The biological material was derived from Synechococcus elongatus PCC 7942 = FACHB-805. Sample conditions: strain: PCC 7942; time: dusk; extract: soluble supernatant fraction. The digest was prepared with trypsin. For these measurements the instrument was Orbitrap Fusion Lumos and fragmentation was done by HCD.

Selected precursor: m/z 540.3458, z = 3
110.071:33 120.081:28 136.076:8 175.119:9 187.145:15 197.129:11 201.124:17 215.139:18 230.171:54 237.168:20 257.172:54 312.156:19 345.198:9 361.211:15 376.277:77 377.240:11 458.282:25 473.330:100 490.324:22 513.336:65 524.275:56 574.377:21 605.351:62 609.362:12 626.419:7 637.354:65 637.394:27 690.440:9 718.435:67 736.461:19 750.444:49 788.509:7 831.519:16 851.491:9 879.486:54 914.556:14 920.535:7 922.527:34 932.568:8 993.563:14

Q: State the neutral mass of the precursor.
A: By the relation M = (m/z − 1.00728) × 3, M is 1618.016 Da.

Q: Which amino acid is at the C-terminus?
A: Residue: lysine (K).

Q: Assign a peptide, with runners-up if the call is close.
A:
1. (+229.16)-DIFLITLTPK(+229.16), 99%

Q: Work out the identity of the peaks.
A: {"120.081": "F immonium", "230.171": "intact tag", "237.168": "y2^2+", "345.198": "b1", "376.277": "y1", "458.282": "b2", "473.330": "y2", "574.377": "y3", "605.351": "b3", "690.440": "a4", "718.435": "b4", "788.509": "y5", "831.519": "b5", "914.556": "b6-H2O", "932.568": "b6"}
Probably co-isolated: (+229.16)-FLFVADAIHK(+229.16) (3+, m/z 540.33): b2 490.324, y2 513.336, y3 626.419, b3 637.394, b4 736.461, b6 922.527, b7 993.563